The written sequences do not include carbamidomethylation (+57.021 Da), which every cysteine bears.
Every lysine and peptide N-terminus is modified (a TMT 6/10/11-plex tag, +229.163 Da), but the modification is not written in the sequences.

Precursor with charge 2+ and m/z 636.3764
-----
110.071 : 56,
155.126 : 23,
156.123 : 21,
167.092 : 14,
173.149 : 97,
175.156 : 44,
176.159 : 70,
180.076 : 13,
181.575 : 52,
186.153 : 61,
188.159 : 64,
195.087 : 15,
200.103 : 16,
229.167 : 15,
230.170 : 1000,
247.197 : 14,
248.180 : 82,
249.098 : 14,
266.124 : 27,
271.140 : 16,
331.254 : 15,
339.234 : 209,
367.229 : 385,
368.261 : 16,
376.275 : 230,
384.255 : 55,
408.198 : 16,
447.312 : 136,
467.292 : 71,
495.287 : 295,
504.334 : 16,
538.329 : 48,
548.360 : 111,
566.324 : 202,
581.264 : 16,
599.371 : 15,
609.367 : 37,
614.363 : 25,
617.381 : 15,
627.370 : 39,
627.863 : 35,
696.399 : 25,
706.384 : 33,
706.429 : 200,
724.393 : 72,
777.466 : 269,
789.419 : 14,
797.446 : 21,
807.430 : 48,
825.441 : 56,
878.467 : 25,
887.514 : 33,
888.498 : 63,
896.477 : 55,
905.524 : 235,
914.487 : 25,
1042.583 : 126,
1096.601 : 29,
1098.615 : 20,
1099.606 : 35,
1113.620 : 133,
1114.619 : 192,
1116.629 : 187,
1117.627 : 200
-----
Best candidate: HQAASTAK
Posterior probability: 99%
PTMs: only the fixed ones
Chemical formula: C49[13C]8H96N14[15N]2O16
Calculated mass: 1270.7399 Da
Cleavages seen: 6 of 7
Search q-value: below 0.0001
Organism: Mus musculus
Neutral mass: 1270.738 Da
Fragment matches:
mz,ion
110.071,immonium H
200.103,QA internal
230.170,intact tag
271.140,QAA internal
339.234,a1
367.229,b1
376.275,y1
447.312,y2
467.292,a2
495.287,b2
538.329,a3
548.360,y3
566.324,b3
617.381,y4-H2O
627.370,p-H2O++
627.863,p-NH3++
696.399,a5
706.384,b5-H2O
706.429,y5
724.393,b5
777.466,y6
797.446,a6
807.430,b6-H2O
825.441,b6
878.467,b7-H2O
887.514,y7-H2O
888.498,y7-NH3
896.477,b7
905.524,y7

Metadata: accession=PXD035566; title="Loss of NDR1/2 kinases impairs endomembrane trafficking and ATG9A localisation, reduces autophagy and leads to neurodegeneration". Source organism: Mus musculus. Recorded for this sample: strain: C57BL/6J background; material: hippocampus; time: postnatal day 20; extract: total proteome (phospho-enrichment flow-through), high-pH reversed-phase fraction; tmt mix: 5 control and 5 Ndr1/2 double knockout hippocampi; fraction: high-pH fraction 4. Digestion protease: trypsin. Fragment spectra were generated by HCD and measured on Orbitrap Eclipse.